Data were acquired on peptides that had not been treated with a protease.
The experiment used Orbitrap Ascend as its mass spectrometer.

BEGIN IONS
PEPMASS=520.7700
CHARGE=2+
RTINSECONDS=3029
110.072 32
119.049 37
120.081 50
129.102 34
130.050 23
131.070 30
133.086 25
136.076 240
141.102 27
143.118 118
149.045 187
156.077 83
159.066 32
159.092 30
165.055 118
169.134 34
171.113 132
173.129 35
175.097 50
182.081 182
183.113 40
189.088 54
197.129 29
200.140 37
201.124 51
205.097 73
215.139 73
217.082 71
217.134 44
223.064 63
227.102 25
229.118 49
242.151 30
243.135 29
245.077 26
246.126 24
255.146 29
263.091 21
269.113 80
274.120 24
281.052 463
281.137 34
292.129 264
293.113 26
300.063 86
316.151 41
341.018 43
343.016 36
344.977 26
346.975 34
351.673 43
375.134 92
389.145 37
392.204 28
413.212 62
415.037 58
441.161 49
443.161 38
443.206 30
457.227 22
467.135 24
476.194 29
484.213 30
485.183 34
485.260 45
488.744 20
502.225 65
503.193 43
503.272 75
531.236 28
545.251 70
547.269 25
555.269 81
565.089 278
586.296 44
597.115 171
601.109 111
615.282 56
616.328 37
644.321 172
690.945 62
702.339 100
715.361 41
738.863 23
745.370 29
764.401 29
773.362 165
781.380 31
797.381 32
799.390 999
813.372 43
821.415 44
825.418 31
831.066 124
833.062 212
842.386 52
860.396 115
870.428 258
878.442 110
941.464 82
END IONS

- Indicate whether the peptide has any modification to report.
  No modification to report.

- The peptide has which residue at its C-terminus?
  Histidine [H].

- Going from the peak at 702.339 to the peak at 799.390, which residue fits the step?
  Gap 97.051: proline (P), residue mass 97.053.

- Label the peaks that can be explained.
  799.390 y6
870.428 y7
136.076 Y immonium
171.113 b2
143.118 a2
702.339 y5
156.077 y1
941.464 y8
555.269 y4
545.251 internal PFYH
120.081 F immonium
351.673 y5++
110.072 H immonium
242.151 b3
255.146 y2
392.204 y3
547.269 internal FYHV

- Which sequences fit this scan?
  VAAPFYHVH
P(correct): 99%
Probably co-isolated: NERMLESY [z=2] - y1 182.081, y2 269.113, b4 531.236, b5 644.321, b6 773.362, b7 860.396